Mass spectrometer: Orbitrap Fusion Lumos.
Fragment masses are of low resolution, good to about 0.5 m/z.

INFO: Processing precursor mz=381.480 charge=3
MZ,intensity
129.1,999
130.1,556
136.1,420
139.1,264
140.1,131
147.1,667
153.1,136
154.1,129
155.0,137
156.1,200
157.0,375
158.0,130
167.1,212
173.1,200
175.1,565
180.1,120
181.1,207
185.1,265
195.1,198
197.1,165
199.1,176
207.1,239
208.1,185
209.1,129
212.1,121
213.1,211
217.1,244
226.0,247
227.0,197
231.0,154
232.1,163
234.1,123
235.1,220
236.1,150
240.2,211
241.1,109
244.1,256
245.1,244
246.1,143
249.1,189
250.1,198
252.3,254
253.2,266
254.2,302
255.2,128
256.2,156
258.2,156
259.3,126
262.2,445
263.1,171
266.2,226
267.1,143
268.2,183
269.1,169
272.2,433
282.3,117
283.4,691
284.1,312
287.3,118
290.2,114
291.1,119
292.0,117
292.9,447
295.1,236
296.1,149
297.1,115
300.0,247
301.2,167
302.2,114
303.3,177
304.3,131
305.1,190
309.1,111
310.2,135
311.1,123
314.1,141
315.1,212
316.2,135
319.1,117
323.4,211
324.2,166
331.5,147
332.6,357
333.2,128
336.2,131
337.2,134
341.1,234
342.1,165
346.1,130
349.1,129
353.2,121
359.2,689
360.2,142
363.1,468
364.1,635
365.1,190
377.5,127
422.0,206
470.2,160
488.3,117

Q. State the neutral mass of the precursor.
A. (m/z − 1.00728) × 3 = 1141.418 Da.

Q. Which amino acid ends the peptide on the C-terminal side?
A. It is lysine (K).

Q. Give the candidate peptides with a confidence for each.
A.
- S[Phospho]DEDEKPDK (0.99)

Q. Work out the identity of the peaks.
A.
y1-H2O: 129.1
y3: 359.2
y1: 147.1
y2: 262.2
y3+i: 360.2